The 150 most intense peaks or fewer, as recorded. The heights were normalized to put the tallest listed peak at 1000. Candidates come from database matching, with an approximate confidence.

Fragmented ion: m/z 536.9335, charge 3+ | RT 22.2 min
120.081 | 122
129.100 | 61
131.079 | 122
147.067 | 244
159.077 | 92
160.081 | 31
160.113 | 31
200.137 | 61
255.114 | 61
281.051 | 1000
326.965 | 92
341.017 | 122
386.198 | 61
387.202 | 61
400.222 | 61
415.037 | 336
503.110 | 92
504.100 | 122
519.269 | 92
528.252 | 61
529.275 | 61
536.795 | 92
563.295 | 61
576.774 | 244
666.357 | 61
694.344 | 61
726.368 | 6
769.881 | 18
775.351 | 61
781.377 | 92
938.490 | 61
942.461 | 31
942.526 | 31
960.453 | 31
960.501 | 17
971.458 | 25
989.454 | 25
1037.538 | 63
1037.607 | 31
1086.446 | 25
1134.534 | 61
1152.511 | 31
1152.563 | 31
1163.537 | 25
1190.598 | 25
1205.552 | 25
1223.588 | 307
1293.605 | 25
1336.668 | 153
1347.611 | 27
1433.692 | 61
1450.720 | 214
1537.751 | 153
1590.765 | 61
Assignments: immonium F = 120.081; a2 = 131.079; b2 = 159.077; b3-H2O = 255.114; b4 = 386.198; y4-H2O = 400.222; y10 2+ = 519.269; y11 2+ = 576.774; y6 = 666.357; y7 = 781.377; y10 = 1037.538; y11-H2O = 1134.534; y11 = 1152.563; y12 = 1223.588; y13 = 1336.668; y14-NH3 = 1433.692; y14 = 1450.720; y15 = 1537.751
Proposed peptide: ASNIADAGKDTFEAAK
Chance of being right: 99%
Alternative assignments: none close
Chemical formula: C68H109N19O26
Theoretical neutral mass: 1607.7791 Da
Mass error: -0.3 ppm
Intensity explained: 39%
Protein's organism: Cicer arietinum
Residues whose order the peaks leave open: A7-K9, T11-K16

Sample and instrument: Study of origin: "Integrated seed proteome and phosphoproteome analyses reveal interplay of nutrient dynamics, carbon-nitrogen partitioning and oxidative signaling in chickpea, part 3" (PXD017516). Taxonomy: Cicer arietinum. Protease used: trypsin. Analysis was carried out on TripleTOF 6600.